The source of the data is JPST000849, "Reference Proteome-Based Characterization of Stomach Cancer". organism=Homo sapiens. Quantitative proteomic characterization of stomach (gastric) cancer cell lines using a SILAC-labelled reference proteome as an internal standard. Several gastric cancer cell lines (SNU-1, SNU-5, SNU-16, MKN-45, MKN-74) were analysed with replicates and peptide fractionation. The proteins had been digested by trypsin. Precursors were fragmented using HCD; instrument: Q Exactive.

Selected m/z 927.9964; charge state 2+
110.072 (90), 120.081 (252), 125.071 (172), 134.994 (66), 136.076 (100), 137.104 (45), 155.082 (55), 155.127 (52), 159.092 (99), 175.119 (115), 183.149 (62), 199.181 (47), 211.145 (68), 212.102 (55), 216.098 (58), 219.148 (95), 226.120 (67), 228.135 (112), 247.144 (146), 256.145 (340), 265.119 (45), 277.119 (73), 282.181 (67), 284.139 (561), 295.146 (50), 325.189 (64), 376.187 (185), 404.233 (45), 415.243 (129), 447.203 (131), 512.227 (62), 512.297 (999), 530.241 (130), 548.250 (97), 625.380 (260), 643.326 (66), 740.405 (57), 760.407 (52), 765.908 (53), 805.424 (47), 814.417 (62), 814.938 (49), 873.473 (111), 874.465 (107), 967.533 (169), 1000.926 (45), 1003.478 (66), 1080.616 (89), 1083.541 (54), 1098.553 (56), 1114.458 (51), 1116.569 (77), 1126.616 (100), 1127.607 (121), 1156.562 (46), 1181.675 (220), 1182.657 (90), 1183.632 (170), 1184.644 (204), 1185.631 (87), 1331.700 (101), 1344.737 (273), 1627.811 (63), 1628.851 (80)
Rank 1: GAVPWYTINLDLPPYK(+8.01)
Confidence: 0.99
Other contenders: none in contention
Modified residues: a heavy SILAC label on K16; Explained intensity: 39%; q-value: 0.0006; Source protein: Acid ceramidase (ASAH1, Q13510); Residues: 45-60; Measured neutral mass: 1853.978 Da; Order not fixed by the main ion series: G1-V3, N9-L10, P14-Y15
Explained peaks:
Y immonium: 136.076
y1+: 155.127
W immonium: 159.092
b3+: 228.135
b4+: 325.189
y3+: 415.243
internal PWY: 447.203
y4+: 512.297
internal PWYT: 548.250
y5+: 625.380
y6+: 740.405
y12++: 765.908
y13-H2O++: 805.424
y8+: 967.533
y9+: 1080.616
b10-NH3+: 1098.553
y10+: 1181.675
y11+: 1344.737